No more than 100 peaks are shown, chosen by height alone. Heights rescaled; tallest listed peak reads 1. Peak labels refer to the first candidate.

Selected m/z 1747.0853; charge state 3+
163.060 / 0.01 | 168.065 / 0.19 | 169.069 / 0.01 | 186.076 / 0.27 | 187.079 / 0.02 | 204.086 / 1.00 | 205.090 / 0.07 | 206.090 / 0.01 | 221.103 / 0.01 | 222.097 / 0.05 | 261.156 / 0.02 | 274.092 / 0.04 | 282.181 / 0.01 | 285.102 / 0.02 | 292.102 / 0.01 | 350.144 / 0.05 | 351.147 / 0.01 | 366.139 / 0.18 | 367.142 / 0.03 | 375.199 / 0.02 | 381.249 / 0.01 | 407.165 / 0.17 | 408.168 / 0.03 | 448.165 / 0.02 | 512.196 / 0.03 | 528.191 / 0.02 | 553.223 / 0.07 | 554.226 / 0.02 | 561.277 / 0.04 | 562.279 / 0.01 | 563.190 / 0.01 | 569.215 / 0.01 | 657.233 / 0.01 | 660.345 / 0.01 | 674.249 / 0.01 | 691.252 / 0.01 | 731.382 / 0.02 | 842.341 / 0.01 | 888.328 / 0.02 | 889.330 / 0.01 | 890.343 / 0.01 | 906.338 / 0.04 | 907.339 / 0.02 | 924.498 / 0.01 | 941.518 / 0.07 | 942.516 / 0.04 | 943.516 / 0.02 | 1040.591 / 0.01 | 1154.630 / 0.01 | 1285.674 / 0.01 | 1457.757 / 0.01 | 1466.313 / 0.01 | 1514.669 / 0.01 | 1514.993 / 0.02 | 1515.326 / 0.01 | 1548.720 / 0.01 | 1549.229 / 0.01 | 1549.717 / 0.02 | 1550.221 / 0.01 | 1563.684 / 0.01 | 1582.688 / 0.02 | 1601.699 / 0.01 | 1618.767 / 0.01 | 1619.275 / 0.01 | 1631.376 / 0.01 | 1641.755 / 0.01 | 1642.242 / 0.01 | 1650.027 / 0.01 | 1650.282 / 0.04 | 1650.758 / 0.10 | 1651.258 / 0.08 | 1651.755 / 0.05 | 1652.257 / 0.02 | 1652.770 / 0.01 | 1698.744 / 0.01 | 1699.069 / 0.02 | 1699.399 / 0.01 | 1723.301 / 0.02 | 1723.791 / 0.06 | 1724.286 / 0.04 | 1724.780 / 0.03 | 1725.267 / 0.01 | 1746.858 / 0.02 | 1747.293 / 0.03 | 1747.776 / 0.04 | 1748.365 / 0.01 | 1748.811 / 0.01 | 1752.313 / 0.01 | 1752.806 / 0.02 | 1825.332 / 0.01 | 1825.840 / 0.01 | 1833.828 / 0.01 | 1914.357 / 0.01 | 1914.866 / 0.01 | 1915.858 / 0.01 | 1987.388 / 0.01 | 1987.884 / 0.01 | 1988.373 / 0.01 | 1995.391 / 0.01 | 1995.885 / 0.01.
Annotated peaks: no assignments
Match: unassigned

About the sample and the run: Proteins digested either in solution (ISD) or by protein aggregation capture (PAC); optional plasma pretreatments coded SMSC and RPR; LC-MS/MS proteomics. The sample was digested using trypsin. Fragmentation | HCD.